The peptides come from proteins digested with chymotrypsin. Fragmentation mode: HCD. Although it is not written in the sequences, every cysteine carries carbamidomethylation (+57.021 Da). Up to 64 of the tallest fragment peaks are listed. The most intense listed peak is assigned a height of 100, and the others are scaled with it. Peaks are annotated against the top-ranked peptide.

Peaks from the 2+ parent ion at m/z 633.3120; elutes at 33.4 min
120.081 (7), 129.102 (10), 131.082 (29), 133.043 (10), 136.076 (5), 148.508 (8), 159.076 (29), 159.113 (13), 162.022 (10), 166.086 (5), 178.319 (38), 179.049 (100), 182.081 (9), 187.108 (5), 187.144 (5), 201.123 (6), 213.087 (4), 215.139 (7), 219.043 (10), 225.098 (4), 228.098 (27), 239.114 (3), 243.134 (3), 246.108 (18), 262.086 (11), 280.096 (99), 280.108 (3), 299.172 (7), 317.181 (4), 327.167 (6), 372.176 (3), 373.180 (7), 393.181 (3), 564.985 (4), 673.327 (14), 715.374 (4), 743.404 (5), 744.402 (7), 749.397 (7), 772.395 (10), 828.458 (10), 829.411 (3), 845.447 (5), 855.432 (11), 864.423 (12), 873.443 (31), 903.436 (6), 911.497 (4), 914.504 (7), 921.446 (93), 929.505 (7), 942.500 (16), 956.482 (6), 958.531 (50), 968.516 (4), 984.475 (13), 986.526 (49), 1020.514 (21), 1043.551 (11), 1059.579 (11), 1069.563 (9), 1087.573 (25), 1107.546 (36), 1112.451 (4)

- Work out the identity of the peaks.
  179.049 y1, 280.096 y2, 393.181 y3, 749.397 y6, 864.423 y7, 921.446 y8, 1020.514 y9, 1107.546 y10, 159.076 b2, 246.108 b3, 673.327 b7, 772.395 b8, 873.443 b9, 986.526 b10, 1087.573 b11, 262.086 y2-18, 903.436 y8-18, 228.098 b3-18, 327.167 b4-18, 855.432 b9-18, 968.516 b10-18, 1069.563 b11-18, 131.082 a2, 744.402 a8, 845.447 a9, 958.531 a10, 1059.579 a11, 159.113 int. SV-28, 187.108 int. SV, 187.144 int. TI-28, 201.123 int. VT, 215.139 int. TI, 133.043 Imm-C(cam)

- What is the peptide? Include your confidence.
  SASVGDRVTITC (0.99)